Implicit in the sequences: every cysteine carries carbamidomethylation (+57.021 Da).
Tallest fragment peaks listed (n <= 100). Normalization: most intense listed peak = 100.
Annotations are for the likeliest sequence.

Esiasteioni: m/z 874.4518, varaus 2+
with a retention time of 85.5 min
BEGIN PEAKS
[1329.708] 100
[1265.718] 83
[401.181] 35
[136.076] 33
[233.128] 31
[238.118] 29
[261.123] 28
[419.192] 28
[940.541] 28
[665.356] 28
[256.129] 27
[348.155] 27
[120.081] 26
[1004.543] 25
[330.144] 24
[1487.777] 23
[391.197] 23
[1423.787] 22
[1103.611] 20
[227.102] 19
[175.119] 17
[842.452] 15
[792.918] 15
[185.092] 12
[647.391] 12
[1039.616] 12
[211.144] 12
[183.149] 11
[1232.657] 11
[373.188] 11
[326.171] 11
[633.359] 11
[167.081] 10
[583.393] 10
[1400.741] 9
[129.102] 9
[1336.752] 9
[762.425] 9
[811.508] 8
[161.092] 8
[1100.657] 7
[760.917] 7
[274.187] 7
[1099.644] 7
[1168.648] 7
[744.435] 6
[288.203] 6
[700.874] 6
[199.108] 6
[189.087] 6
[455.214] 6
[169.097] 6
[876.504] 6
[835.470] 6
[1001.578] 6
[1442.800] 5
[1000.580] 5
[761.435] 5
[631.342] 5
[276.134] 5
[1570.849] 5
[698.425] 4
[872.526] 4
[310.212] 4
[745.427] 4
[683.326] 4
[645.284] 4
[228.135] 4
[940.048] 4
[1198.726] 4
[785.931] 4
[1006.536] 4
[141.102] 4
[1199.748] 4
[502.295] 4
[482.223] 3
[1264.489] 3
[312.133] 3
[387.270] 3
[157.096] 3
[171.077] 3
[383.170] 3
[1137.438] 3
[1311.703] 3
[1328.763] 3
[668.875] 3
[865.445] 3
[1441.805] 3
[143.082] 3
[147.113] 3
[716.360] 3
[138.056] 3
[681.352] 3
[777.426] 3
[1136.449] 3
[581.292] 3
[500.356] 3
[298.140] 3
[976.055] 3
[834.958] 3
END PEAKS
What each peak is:
136.076 → imm(Y)
141.102 → int. AP-28
157.096 → int. PS-28
167.081 → int. PS-18
169.097 → int. AP
175.119 → y1
185.092 → int. PS
199.108 → int. PE-28
227.102 → int. PE
233.128 → a2
238.118 → int. PSA-18
256.129 → int. PSA
261.123 → b2
288.203 → y2
298.140 → int. APE
326.171 → int. PEV
330.144 → b3-18
348.155 → b3
387.270 → y3
391.197 → a4
401.181 → b4-18
419.192 → b4
455.214 → int. PEVE
482.223 → int. PSAPE
500.356 → y4
581.292 → int. PSAPEV
583.393 → y5-64
633.359 → y11-64(2+)
645.284 → b6
647.391 → y5
665.356 → y11(2+)
668.875 → y12-64(2+)
683.326 → int. PEVELD
700.874 → y12(2+)
760.917 → y14-64(2+)
792.918 → y14(2+)
811.508 → y7-64
842.452 → prec-64(2+)
865.445 → prec-18(2+)
940.541 → y8-64
1004.543 → y8
1039.616 → y9-64
1103.611 → y9
1168.648 → y10-64
1232.657 → y10
1311.703 → y11-18
1329.708 → y11
1336.752 → y12-64
1400.741 → y12
1487.777 → y13
Top candidate: YPSAPEVELDM[Oxidation]LVIR
Probability correct: 0.99
Competing matches: none close
Elemental formula: C78H126N18O25S
Mass error: +1.6 ppm
Intensity explained: 68%
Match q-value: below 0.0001
From protein: Vitellogenin domain-containing protein (apobb.1, A0A8C4GX89)
Position in protein: 3475-3489
Species: Dicentrarchus labrax
Order taken from the database: E8-D10

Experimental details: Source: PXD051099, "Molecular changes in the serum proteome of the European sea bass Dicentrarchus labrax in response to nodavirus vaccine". The origin of the sample is Dicentrarchus labrax. Experimental condition: material: blood serum. Digestion of the proteins employed trypsin. These spectra were measured on Orbitrap Exploris 480.